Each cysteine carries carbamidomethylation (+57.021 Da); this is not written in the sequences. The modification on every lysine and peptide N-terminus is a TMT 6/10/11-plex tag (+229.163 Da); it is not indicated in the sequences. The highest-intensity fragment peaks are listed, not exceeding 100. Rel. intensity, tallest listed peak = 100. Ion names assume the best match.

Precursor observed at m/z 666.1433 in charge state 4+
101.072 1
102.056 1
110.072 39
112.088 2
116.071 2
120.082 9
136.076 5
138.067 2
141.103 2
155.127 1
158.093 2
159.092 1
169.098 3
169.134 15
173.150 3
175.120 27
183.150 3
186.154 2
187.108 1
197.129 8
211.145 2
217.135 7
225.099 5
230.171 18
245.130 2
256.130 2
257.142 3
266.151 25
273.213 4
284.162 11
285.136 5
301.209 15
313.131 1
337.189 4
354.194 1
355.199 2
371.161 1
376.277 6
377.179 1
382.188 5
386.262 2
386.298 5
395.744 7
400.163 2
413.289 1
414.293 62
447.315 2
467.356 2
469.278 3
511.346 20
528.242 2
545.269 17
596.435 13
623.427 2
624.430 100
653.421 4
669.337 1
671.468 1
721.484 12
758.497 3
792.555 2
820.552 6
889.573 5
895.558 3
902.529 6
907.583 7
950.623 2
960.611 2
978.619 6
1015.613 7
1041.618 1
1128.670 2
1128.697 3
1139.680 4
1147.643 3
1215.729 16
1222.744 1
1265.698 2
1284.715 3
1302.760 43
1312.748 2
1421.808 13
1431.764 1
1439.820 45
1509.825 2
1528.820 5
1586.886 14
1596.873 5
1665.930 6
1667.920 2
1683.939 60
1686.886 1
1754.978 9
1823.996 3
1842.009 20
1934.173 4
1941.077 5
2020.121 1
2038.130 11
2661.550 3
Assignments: 110.072 (immonium H) | 112.088 (immonium R-NH3) | 120.082 (immonium F) | 141.103 (internal AP-CO) | 158.093 (y1-NH3) | 169.098 (internal AP) | 169.134 (internal PV-CO) | 175.120 (y1) | 183.150 (internal LP-CO) | 187.108 (internal VS) | 197.129 (internal PV) | 211.145 (internal LP) | 217.135 (internal PF-CO) | 225.099 (internal HS) | 230.171 (intact tag) | 245.130 (internal PF) | 256.130 (internal SAP) | 257.142 (internal FH-CO) | 266.151 (internal PVS-H2O) | 273.213 (a1) | 284.162 (internal PVS) | 285.136 (internal FH) | 301.209 (b1) | 355.199 (internal PVSA) | 377.179 (y3) | 382.188 (internal PFH) | 386.298 (a2) | 414.293 (b2) | 511.346 (b3) | 528.242 (y5-NH3) | 545.269 (y5) | 596.435 (a4) | 624.430 (b4) | 669.337 (internal PFHSSL) | 671.468 (internal SLLK) | 721.484 (b5) | 792.555 (a6) | 820.552 (b6) | 889.573 (b7-H2O) | 902.529 (y6) | 907.583 (b7) | 950.623 (a8) | 960.611 (b8-H2O) | 978.619 (b8) | 1015.613 (y7) | 1128.697 (y8) | 1215.729 (y9) | 1222.744 (b10) | 1302.760 (y10) | 1421.808 (y11-H2O) | 1439.820 (y11) | 1586.886 (y12) | 1665.930 (y13-H2O) | 1683.939 (y13) | 1754.978 (y14) | 1823.996 (y15-H2O) | 1842.009 (y15) | 1941.077 (y16) | 2020.121 (y17-H2O) | 2038.130 (y17) | 2661.550 (parent)
Assignment: ALPLPVSAPFHSSLLKPASDR - confident
Modified residues: only the fixed ones
Elemental formula: C117[13C]8H203N29[15N]2O32
Precursor mass error: +0.8 ppm
Explained intensity: 88%
Bond coverage: 18 of 20
Protein's organism: Cupriavidus necator
Observed mass: 2660.544 Da

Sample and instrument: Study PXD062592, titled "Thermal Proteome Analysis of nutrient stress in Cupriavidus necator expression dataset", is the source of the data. The sample is from Cupriavidus necator H16. Sample details: strain: H16; material: cells. Protease used: trypsin. The instrument used was Q Exactive. These are deconvoluted peaks, so an ion of higher charge, the precursor included, can appear at its 1+ m/z.